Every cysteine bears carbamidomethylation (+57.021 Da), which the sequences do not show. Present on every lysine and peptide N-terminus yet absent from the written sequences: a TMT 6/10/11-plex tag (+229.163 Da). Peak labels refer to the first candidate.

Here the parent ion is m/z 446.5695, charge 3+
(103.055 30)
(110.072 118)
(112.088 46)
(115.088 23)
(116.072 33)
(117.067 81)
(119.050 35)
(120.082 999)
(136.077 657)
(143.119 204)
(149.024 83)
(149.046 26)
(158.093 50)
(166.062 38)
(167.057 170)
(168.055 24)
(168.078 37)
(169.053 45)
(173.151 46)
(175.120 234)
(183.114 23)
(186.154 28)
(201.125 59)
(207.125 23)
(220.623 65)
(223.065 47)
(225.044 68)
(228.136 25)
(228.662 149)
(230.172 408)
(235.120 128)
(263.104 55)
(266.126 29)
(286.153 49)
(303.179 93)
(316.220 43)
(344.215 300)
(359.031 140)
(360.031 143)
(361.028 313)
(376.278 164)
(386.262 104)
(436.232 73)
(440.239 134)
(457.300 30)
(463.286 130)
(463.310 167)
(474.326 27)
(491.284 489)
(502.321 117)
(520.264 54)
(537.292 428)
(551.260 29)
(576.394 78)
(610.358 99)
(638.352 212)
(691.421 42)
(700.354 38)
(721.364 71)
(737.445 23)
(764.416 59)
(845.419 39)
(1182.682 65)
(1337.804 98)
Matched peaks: 110.072 -> Imm-H, 112.088 -> Imm-R-NH3, 120.082 -> Imm-F, 136.077 -> Imm-Y, 158.093 -> y1-NH3, 175.120 -> y1, 207.125 -> int PH-CO, 220.623 -> y3^2+, 230.172 -> whole tag, 235.120 -> int PH, 266.126 -> int HQ, 286.153 -> y2-NH3, 303.179 -> y2, 316.220 -> a1, 344.215 -> b1, 440.239 -> y3, 463.286 -> a2, 491.284 -> b2, 520.264 -> y4-NH3, 537.292 -> y4, 610.358 -> a3, 638.352 -> b3, 700.354 -> y5
Sequences that fit:
1. NFFYPHQR [99%]
PTMs: only the fixed ones
Molecular formula: C61[13C]4H89N16[15N]O14
Theoretical neutral mass: 1336.6879 Da
Error: -1.0 ppm
Protein match: Ergothioneine biosynthesis protein EgtB (H16_A1576, Q0KBB3)
Order not fixed by the main ion series: none

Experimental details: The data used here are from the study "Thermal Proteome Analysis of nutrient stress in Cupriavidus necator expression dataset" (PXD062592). Sample source (organism): Cupriavidus necator H16. Recorded for this sample: strain: H16; material: cells. Digestion: trypsin. Spectra were acquired on Q Exactive. Note that fragments of known charge are reported as if singly charged.